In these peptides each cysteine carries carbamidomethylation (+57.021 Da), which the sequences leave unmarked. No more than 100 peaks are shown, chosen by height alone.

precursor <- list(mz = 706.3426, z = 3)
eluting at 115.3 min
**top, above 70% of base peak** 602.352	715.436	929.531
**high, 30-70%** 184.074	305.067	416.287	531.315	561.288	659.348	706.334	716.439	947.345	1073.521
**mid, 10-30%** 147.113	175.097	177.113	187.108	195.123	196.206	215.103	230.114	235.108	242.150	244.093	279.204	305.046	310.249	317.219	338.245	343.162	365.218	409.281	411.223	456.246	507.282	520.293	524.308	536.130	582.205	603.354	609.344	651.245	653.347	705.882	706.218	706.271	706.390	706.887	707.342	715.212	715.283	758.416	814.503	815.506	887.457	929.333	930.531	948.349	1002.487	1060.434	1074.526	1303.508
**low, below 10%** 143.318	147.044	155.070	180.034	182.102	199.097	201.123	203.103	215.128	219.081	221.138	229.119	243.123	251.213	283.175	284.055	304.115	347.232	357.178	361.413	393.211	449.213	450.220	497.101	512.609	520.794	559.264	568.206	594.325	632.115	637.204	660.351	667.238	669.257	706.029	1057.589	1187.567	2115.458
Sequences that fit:
  FSMSDTYDLQDVLADVGIK, very strong, 99%
Explained intensity: 40%
Cleavages seen: 13 of 18
Measured neutral mass: 2116.006 Da
Assigned peaks: 147.113 [y1], 235.108 [b2], 304.115 [int. SDT], 317.219 [y3], 343.162 [int. QDV], 357.178 [int. DLQ], 416.287 [y4], 456.246 [int. LQDV], 520.293 [y10-H2O 2+], 520.794 [y10-H2O 2+ isotope], 531.315 [y5], 568.206 [b5], 602.352 [y6], 603.354 [y6 isotope], 651.245 [b6-H2O], 669.257 [b6], 715.436 [y7], 716.439 [y7 isotope], 814.503 [y8], 815.506 [y8 isotope], 929.333 [b8-H2O], 929.531 [y9], 930.531 [y9 isotope], 947.345 [b8], 948.349 [b8 isotope], 1057.589 [y10], 1060.434 [b9], 1303.508 [b11]

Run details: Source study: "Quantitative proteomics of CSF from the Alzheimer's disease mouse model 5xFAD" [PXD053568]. The sample material stems from Mus musculus. The study tests how amyloid pathology in the 5xFAD Alzheimer's disease mouse model changes the cerebrospinal fluid proteome, using an improved CSF collection method. CSF from 7-month-old 5xFAD mice and wild-type littermates (n = 5 each) was analysed by label-free LC-MS/MS with both data-dependent and data-independent acquisition. The sample: material: cerebrospinal fluid. The peptides come from proteins digested with trypsin. The mass spectrometer used was Q Exactive HF, with HCD as the fragmentation method.